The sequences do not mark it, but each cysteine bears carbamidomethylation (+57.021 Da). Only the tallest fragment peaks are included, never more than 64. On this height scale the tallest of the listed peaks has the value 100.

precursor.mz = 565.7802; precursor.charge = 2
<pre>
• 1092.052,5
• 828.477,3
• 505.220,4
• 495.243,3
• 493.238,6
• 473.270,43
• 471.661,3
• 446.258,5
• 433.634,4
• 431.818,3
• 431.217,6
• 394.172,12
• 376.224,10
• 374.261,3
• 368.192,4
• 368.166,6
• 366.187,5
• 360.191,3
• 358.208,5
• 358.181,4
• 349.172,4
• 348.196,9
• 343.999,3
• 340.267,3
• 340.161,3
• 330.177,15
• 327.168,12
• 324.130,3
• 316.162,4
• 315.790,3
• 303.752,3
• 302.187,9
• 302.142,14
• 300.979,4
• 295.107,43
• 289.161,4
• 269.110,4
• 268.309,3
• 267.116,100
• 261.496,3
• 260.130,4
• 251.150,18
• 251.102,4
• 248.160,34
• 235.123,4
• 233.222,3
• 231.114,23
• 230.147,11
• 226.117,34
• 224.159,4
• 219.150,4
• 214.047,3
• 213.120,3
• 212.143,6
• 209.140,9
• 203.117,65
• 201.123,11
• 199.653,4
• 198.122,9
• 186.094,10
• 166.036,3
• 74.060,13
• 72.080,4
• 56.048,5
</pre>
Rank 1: M[Oxidation]FVTYPQTK
ID confidence: 0.98
Runners-up: none
Mods: oxidation on M1 | Molecular formula: C52H79N11O15S | Theoretical neutral mass: 1129.5478 Da | Precursor error: -1.7 ppm | Share of listed intensity explained: 54% | Backbone bonds with an ion: 5 of 8 | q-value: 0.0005 | Observed mass: 1129.546 Da | Residues the ladder does not order: M1-F2, T4-Y5, T8-K9
Peaks accounted for: 72.08 is Imm-V; 74.06 is Imm-T; 198.12 is int(PQ-CO); 201.12 is int(VT); 226.12 is int(PQ); 230.15 is y2-H2O; 231.11 is b2-CH4SO; 248.16 is y2; 267.12 is a2; 295.11 is b2; 358.21 is y3-H2O; 360.19 is y6-H2O^2+; 366.19 is a3; 376.22 is y3; 394.17 is b3; 473.27 is y4

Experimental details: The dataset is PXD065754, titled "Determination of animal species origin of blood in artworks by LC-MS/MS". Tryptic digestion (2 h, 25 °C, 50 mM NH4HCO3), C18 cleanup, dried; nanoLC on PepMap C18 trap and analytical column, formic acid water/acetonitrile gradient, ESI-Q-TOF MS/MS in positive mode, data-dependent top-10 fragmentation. Conditions of this sample: extract: tryptic peptide digest. Digestion: trypsin. Spectra were acquired on timsTOF HT.